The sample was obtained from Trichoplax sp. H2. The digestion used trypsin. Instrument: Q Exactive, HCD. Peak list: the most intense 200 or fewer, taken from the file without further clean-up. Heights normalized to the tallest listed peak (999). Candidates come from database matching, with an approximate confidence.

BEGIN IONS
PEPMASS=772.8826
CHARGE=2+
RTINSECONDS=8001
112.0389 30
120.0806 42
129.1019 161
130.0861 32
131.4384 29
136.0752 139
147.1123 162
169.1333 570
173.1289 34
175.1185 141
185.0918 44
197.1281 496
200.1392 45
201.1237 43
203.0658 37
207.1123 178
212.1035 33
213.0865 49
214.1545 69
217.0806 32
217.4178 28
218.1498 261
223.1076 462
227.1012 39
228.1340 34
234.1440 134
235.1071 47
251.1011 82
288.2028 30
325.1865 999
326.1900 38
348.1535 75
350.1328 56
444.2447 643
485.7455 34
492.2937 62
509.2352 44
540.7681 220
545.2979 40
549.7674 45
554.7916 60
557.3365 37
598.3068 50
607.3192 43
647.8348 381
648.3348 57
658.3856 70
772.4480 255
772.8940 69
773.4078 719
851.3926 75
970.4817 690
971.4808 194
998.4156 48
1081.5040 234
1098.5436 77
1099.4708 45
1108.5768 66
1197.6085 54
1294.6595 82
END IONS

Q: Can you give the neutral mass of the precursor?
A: Take the m/z, subtract 1.00728, multiply what remains by 2, and you get 1543.751 Da.

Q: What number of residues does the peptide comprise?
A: Peptide length = 14 residues.

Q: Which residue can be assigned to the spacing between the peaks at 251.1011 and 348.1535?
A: gap=97.0524; residue=proline (P); residue mass=97.0528

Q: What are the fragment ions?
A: 129.10 = y1-H2O, 130.09 = y1-NH3, 136.08 = immonium Y, 147.11 = y1, 169.13 = PV-CO internal, 185.09 = PD-CO internal, 197.13 = PV internal, 200.14 = y2-H2O, 201.12 = y2-NH3, 213.09 = PD internal, 218.15 = y2, 223.11 = a2, 227.10 = PE internal, 228.13 = VQ internal, 251.10 = b2, 325.19 = PVQ internal, 326.19 = PVQ internal iso1, 348.15 = b3, 444.24 = y4, 485.75 = y9 2+, 540.77 = y10-H2O 2+, 549.77 = y10 2+, 647.83 = y12 2+, 648.33 = y12 2+ iso1, 970.48 = y9, 971.48 = y9 iso1, 1081.50 = y10-NH3, 1098.54 = y10, 1197.61 = y11, 1294.66 = y12

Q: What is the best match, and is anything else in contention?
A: SYPVQPDNSLPEAK - almost certain

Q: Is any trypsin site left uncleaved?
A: It has none.

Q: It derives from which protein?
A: Dynein heavy chain 10, axonemal (TRIADDRAFT_50643, B3S4F7, Trichoplax adhaerens), residues 597 to 610.

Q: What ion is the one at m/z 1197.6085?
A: For m/z 1197.6085, the assignment is y11: the last 11 residues (VQPDNSLPEAK), charge 1+.